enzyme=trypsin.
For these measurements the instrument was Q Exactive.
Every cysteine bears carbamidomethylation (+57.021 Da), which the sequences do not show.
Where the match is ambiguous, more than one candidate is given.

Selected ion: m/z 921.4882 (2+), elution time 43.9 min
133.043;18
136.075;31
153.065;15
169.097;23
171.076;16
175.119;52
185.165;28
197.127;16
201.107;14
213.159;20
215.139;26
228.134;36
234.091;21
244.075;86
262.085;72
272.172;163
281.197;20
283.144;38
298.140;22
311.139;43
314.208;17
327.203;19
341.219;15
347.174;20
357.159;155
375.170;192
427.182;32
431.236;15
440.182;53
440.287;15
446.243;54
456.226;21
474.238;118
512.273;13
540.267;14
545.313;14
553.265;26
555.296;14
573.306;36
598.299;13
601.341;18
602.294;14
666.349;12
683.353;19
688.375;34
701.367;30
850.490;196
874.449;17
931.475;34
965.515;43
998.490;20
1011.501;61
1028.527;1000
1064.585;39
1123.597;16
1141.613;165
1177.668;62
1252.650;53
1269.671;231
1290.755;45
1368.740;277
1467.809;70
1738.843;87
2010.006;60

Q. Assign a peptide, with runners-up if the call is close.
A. CTLVVQIPGWSGLANAR
ID confidence: 99%

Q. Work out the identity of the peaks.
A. y10 1028.527 | y13 1368.740 | y12 1269.671 | b3 375.170 | y11 1141.613 | b3-H2O 357.159 | b4 474.238 | b2-H2O 244.075 | b2 262.085 | y14 1467.809 | y10-NH3 1011.501 | a4 446.243 | y12-NH3 1252.650 | y1 175.119 | b5 573.306 | int VQ 228.134 | y7 688.375 | y9 931.475 | b6 701.367 | int LV-CO 185.165 | int TL 215.139 | a2 234.091 | b4-H2O 456.226 | int LV 213.159 | a3 347.174 | int VVQ 327.203 | b6-H2O 683.353 | y6 601.341 | a1 133.043 | y8 874.449 | int TLV 314.208 | y11-H2O 1123.597 | int TL-H2O 197.127 | int LVVQ 440.287 | int VQI 341.219 | y4 431.236 | a5 545.313 | b5-H2O 555.296 | int PGWSGL 598.299

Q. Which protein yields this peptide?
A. CREG-like beta-barrel domain-containing protein (LOC112295595, A0A7I4F947, Physcomitrium patens), residues 228 to 244; the same sequence is also encoded elsewhere (other genes: 1).